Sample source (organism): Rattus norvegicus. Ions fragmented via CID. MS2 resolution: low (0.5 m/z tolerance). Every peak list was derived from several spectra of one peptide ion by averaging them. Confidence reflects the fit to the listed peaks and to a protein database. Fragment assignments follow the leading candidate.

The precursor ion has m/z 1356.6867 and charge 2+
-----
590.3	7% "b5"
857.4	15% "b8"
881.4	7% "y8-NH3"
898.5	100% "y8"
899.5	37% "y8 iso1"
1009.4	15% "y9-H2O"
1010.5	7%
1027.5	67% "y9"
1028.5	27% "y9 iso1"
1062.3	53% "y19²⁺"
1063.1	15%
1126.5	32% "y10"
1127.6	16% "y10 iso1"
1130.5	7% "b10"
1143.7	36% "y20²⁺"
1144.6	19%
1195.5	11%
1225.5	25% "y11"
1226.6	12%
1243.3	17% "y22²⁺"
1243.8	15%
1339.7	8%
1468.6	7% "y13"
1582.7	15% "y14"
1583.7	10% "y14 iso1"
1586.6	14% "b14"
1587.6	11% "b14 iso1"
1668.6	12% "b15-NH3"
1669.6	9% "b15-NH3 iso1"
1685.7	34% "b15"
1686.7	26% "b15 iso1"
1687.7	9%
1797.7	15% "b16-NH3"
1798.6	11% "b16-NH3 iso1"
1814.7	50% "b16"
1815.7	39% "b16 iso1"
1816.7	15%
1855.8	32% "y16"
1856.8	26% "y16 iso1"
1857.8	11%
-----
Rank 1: VQAQYPGIC[Carbamidomethyl]INNEVVEPNAEQIVK, 90%
PTMs: carbamidomethylation on C9
Organism: Rattus norvegicus
Order not shown by the fragments: V1-Q2, A3-Q4, P6-I8, C9-I10, N12-E13, P17-K24